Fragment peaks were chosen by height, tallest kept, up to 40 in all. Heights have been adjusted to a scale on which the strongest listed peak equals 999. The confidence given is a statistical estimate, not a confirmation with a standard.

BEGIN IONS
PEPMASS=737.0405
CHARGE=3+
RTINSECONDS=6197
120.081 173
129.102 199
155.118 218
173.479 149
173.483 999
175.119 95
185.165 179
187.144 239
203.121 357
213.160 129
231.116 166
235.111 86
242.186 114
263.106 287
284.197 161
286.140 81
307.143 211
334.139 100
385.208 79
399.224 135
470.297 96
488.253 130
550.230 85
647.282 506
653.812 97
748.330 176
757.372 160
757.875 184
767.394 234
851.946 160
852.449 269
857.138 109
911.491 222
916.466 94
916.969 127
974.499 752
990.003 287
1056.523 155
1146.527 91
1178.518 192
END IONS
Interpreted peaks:
| m/z | ion |
|---|---|
| 307.143 | y2 |
| 550.230 | y5 |
| 647.282 | y6 |
| 748.330 | y7 |
| 1178.518 | y11 |
| 653.812 | y12(2+) |
| 851.946 | y16(2+) |
| 916.466 | y17(2+) |
| 990.003 | y18(2+) |
| 231.116 | b2 |
| 129.102 | y1-H2O |
| 203.121 | a2 |
| 284.197 | internal GIL |
| 334.139 | internal FEG |
| 120.081 | Imm-F |
| 852.449 | y16(2+)+i |
| 916.969 | y17(2+)+i |
Candidate: VMFEGILLKPAM[Dioxidation]VTPGADC[Carbamidomethyl]K
Match confidence: low
Runners-up: -
Neutral mass: 2208.100 Da

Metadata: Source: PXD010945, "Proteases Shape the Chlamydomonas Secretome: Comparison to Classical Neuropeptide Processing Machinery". Derived from Chlamydomonas reinhardtii. Sample conditions: material: soluble secretome of mating gametes; extract: SDS-PAGE gel slice, tryptic digest. Enzyme: trypsin. Instrument: Orbitrap Fusion; fragmentation: HCD.